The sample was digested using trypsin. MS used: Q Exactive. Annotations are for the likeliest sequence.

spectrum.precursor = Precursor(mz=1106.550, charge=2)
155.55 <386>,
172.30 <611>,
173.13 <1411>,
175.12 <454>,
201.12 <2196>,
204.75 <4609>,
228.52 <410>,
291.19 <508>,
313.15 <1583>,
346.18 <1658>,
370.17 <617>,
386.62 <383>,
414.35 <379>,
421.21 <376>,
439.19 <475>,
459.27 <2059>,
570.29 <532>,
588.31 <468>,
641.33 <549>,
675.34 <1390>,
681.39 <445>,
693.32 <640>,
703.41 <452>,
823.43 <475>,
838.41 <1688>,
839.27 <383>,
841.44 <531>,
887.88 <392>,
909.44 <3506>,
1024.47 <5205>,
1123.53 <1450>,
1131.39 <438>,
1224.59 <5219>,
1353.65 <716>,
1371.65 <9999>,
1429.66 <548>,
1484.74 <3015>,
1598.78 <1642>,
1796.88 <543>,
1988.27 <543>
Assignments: {"175.12": "y1", "346.18": "y3", "459.27": "y4", "588.31": "y5", "675.34": "y6", "838.41": "y7", "909.44": "y8", "1024.47": "y9", "1123.53": "y10", "1224.59": "y11", "1371.65": "y12", "1484.74": "y13", "1598.78": "y14", "1796.88": "y16", "201.12": "b2", "841.44": "b9", "1353.65": "y12-H2O", "823.43": "b9-H2O", "173.13": "a2", "313.15": "internal PTN", "370.17": "internal GPTN"}
Potential peptides: {"SIASGPTNIFTVDAYSELGNR": "99%"}
PTMs: none
Theoretical neutral mass: 2211.0808 Da
Explained intensity: 78%
Precursor neutral mass: 2211.085 Da